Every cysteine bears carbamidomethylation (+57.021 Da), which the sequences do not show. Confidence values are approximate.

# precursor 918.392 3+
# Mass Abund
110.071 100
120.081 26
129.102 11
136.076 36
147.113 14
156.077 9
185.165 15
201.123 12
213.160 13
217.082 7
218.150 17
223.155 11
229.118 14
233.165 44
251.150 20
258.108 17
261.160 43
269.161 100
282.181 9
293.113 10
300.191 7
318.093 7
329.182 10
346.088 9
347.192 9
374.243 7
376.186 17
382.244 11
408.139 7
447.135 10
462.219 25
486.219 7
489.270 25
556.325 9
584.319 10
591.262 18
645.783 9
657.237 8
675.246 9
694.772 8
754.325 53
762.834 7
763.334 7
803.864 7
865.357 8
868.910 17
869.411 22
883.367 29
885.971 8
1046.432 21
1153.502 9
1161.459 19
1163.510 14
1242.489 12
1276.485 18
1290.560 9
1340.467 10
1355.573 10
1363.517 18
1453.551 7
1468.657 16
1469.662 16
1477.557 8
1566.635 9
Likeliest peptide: IFLDLDTDDDLNSDDYEYEDEAK
Confidence: very strong, 99%
Modifications: none
Chemical formula: C118H169N25O51
Share of listed intensity explained: 51%
Backbone bonds with an ion: 16 of 22
Peak labels:
ion	m/z
Imm-F	120.081
y1-H2O	129.102
Imm-Y	136.076
y1	147.113
y2-NH3	201.123
internal DT	217.082
y2	218.150
internal LD	229.118
a2	233.165
b2	261.160
internal YE	293.113
internal SDD	318.093
y3-H2O	329.182
internal DDD	346.088
y3	347.192
b3	374.243
internal FLD	376.186
internal DYE	408.139
internal DTDD	447.135
y4	462.219
b4	489.270
y5	591.262
y6	754.325
y7-H2O	865.357
y7	883.367
y8	1046.432
y9	1161.459
b10	1163.510
y10	1276.485
y11	1363.517
y12	1477.557

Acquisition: Material from Homo sapiens was analysed. Conditions of this sample: material: T lymphocyte nuclei; silac mix: resting vs IL-2 stimulated 5 min. Digestion of the proteins employed trypsin. Fragmentation by HCD.